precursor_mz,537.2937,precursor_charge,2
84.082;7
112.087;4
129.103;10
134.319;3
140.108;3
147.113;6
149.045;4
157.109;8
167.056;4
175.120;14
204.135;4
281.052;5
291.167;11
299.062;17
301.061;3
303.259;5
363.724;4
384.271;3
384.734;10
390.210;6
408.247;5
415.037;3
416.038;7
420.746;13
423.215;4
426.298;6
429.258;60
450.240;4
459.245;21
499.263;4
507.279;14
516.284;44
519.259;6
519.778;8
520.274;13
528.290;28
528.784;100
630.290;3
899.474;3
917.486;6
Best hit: RIREESGAR
Match confidence: secure, 99%
Competing matches: none in contention
Elemental formula: C42H76N18O15
Precursor error: -0.8 ppm
Source protein: Poly(rC)-binding protein 1 (PCBP1, Q15365)
Location: 38-46
Measured neutral mass: 1072.573 Da
Fragment annotation: 528.784 (p-NH3++); 528.290 (p-H2O++); 459.245 (y8++); 175.120 (y1); 157.109 (y1-H2O); 917.486 (y8); 426.298 (b3); 390.210 (y4); 519.259 (y5); 112.087 (imm. R-NH3); 450.240 (b8++); 630.290 (y6-H2O); 899.474 (b8)

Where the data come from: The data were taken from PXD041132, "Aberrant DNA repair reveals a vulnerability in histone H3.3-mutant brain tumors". The material is from Homo sapiens. The sample: strain: U2OS; material: cells (histone gel bands from total extract). The digestion used trypsin. Spectra were recorded on Q Exactive HF using HCD fragmentation.